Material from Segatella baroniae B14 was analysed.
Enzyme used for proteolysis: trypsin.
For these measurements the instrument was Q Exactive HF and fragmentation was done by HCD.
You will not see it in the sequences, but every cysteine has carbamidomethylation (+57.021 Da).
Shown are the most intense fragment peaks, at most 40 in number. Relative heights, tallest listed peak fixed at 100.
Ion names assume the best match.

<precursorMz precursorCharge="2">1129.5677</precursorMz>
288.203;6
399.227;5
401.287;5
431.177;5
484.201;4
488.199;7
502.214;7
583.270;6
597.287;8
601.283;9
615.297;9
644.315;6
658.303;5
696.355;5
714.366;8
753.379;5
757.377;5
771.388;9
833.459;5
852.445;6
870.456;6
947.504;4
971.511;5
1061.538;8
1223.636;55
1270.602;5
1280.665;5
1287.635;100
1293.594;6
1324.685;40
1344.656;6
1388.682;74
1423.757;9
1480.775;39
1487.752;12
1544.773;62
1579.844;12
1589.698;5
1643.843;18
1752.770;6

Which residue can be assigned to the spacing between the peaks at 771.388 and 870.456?
With a residue mass of 99.068, valine (V) matches the gap of 99.068.

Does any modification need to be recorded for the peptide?
The answer is yes: oxidation on M17.

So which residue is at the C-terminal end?
Arginine, R.

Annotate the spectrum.
288.203: y2, 399.227: b4, 401.287: y3, 431.177: int. DSEV, 597.287: b6-H2O, 615.297: b6, 644.315: y11++, 696.355: b7-H2O, 714.366: b7, 753.379: b8-H2O, 771.388: b8, 833.459: y7, 852.445: b9-H2O, 870.456: b9, 947.504: y8, 971.511: b10, 1061.538: y9, 1223.636: y11-CH4SO, 1270.602: y11-NH3, 1287.635: y11, 1324.685: y12-CH4SO, 1388.682: y12, 1423.757: y13-CH4SO, 1480.775: y14-CH4SO, 1487.752: y13, 1544.773: y14, 1579.844: y15-CH4SO, 1643.843: y15

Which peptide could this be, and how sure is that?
{"GIIDSEVGVTPENNGEM(ox)VILR": "high, 99%"}

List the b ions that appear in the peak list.
b4, b6, b7, b8, b9 and b10.

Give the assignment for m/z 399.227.
The peak at m/z 399.227 is b4: the first 4 residues (GIID), charge 1+.

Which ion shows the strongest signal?
m/z 1287.635 represents y11, namely the last 11 residues (PENNGEMVILR), charge 1+.

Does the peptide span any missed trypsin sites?
None.